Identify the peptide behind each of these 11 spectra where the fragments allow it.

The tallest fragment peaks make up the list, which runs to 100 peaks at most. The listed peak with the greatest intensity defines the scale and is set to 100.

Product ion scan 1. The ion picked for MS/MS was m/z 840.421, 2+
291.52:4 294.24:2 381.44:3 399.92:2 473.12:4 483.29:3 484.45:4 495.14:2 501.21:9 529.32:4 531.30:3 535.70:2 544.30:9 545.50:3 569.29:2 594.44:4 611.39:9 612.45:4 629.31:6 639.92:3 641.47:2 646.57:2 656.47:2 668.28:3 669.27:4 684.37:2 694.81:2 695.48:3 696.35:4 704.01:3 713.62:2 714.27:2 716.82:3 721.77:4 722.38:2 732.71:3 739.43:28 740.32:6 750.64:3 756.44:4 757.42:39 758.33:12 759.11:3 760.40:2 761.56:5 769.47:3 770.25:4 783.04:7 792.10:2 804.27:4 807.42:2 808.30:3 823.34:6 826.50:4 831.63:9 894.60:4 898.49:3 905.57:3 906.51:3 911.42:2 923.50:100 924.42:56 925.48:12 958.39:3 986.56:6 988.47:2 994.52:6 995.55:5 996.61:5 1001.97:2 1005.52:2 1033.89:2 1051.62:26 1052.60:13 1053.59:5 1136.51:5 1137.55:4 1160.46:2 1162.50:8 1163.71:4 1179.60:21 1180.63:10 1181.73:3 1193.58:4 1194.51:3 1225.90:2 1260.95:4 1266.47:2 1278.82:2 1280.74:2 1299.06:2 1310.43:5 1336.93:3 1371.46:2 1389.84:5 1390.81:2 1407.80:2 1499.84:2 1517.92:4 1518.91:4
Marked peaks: none
Top hit: unassigned

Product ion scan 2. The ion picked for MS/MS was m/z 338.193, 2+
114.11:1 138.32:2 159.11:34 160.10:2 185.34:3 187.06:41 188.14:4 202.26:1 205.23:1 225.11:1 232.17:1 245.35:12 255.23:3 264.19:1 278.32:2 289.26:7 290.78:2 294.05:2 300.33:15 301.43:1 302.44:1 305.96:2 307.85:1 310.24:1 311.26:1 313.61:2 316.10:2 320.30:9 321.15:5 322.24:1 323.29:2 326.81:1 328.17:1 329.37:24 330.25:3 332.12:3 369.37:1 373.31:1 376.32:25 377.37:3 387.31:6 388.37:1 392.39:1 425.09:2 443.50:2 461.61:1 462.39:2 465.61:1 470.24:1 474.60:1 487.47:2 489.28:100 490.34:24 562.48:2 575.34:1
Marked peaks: none
Top hit: unidentified

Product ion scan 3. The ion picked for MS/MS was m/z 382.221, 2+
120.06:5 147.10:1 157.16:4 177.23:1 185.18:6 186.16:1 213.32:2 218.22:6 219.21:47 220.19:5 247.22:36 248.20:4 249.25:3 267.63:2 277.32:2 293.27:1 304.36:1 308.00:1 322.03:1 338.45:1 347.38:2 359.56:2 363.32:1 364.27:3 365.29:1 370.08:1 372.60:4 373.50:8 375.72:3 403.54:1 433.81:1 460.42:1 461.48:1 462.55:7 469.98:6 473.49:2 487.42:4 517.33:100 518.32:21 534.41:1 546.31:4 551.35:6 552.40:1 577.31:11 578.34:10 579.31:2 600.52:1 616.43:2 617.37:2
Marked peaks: y2 +AK at 218.22 | y5 +GLE at 517.33 | y6 +V at 616.43 | b2 +FV at 247.22 | b5 +GLE at 546.31 | a2 at 219.21 | y5 iso1 at 518.32
Top hit: FVGLEAK (prob. 90%)

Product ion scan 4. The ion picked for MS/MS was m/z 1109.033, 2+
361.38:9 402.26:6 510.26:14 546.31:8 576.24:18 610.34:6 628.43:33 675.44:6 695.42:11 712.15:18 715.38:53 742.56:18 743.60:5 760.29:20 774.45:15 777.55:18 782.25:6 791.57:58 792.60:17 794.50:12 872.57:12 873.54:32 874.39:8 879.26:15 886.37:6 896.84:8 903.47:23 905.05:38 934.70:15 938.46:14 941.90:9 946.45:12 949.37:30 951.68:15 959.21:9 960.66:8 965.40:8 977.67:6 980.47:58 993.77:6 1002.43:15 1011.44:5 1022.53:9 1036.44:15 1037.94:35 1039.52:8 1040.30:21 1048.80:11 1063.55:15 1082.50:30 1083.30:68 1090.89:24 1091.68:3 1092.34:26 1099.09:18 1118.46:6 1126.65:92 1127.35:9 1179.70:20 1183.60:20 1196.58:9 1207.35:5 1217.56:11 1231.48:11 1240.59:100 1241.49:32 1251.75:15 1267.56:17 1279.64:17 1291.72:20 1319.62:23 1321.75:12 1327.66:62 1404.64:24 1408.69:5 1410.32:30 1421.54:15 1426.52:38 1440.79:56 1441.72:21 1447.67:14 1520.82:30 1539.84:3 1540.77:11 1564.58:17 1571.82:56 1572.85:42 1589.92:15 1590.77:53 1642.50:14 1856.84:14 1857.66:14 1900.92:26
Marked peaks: none
Top hit: unknown

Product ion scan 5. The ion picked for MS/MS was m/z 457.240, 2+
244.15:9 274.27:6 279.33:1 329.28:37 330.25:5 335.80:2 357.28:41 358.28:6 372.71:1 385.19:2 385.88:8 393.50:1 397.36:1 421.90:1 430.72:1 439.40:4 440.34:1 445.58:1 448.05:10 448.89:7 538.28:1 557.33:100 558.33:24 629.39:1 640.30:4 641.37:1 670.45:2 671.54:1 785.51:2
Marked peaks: y2 +VR at 274.27 | y5 +PAD at 557.33 | b3 +AGD at 244.15 | b4 +I at 357.28 | b7 +PAD at 640.30 | a4 at 329.28 | parent-H2O++ at 448.05 | b4 iso1 at 358.28 | y5 iso1 at 558.33 | b7 iso1 at 641.37
Top hit: AGDIPADVR (prob. 80%)

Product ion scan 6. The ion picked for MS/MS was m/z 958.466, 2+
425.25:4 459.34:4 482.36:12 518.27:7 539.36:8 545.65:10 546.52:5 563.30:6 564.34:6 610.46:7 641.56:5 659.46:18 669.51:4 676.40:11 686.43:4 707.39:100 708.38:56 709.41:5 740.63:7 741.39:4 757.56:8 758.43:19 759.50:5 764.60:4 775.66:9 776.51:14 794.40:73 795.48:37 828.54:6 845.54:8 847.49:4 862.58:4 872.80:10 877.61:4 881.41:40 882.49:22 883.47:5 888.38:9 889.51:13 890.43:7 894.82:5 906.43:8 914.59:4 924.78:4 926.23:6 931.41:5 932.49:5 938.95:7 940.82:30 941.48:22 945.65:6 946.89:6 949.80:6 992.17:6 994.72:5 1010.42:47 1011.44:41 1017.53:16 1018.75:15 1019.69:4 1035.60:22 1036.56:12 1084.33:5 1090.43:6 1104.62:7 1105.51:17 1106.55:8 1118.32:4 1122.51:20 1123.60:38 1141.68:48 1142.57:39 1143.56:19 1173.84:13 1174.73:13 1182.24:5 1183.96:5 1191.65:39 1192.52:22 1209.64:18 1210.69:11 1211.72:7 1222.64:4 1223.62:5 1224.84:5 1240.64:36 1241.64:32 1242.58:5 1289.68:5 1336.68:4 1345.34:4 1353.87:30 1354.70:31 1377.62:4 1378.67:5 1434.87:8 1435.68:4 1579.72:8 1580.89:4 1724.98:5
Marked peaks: none
Top hit: unassigned

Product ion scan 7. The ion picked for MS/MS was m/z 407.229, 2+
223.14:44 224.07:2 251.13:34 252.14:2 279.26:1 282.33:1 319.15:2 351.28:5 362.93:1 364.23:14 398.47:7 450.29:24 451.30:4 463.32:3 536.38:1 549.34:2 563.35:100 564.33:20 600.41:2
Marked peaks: y3 +FGK at 351.28 | y4 +V at 450.29 | y5 +I at 563.35 | b2 +SY at 251.13 | b3 +I at 364.23 | b4 +V at 463.32 | a2 at 223.14 | parent-H2O++ at 398.47 | y4 iso1 at 451.30 | y5 iso1 at 564.33
Top hit: SYIVFGK (prob. 70%)

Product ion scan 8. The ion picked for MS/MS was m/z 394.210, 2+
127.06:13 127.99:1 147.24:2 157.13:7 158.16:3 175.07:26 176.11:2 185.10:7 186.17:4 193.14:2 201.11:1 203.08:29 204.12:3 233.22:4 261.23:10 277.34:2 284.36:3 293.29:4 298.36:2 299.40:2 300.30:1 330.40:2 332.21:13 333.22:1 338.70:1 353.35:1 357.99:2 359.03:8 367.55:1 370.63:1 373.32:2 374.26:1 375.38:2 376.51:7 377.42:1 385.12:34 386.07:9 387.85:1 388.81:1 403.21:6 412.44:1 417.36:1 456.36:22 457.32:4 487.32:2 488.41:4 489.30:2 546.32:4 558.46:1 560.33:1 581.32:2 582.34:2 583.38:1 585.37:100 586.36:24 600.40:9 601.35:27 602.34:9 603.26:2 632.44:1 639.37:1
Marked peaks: none
Top hit: unidentified

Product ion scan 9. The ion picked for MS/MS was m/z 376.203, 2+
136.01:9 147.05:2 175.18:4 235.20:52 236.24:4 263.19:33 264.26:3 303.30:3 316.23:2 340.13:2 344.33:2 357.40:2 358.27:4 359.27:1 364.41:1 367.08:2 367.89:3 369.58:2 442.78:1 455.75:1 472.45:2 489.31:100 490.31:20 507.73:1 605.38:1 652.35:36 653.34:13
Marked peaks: y1 +K at 147.05 | y3 +GV at 303.30 | y5 +DA at 489.31 | y6 +Y at 652.35 | b2 +VY at 263.19 | a2 at 235.20 | immonium Y at 136.01 | y5 iso1 at 490.31 | y6 iso1 at 653.34
Top hit: VYDAGVK (prob. 65%)

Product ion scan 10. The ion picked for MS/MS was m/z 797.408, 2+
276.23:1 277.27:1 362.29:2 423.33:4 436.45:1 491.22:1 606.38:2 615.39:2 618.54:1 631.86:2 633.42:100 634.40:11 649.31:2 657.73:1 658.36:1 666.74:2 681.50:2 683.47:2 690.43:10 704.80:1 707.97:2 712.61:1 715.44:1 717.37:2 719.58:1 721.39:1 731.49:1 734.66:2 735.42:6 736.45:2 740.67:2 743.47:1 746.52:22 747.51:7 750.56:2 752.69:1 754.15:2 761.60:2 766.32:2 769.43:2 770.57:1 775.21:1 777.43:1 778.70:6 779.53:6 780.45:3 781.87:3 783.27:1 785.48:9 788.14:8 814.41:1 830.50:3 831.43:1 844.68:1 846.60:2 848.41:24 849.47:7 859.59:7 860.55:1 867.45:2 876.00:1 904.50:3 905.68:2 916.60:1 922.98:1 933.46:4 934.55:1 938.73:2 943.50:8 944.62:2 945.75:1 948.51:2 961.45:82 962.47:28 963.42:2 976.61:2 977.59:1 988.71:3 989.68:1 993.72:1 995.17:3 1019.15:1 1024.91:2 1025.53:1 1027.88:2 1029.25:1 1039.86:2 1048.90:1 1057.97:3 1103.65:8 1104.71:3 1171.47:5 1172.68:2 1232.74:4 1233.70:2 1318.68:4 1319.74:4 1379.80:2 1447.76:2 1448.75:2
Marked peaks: none
Top hit: no reliable match

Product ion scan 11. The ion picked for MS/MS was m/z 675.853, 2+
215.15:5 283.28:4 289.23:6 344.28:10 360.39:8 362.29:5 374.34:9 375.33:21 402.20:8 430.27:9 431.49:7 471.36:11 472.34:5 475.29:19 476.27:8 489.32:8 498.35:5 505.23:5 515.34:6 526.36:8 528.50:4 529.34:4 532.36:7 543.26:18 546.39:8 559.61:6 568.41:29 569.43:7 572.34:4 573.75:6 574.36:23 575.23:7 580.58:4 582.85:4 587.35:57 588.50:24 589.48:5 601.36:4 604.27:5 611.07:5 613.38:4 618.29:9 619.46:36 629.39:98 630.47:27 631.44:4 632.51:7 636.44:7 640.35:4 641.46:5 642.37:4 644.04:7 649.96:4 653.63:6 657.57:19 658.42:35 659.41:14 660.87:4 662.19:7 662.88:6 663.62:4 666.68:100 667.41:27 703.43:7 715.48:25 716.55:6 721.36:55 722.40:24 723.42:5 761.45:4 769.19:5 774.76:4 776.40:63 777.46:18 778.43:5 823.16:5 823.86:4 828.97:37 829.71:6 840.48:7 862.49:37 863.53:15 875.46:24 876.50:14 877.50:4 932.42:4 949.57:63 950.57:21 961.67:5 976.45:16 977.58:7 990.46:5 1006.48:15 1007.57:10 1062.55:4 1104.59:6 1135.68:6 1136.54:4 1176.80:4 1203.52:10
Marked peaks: none
Top hit: no reliable match

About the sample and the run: Organisms in this study: Bathymodiolus thermophilus and Bathymodiolus azoricus. Recorded for this sample: material: gill tissue. The peptides come from proteins digested with trypsin. Fragment masses are of low resolution, good to about 0.5 m/z.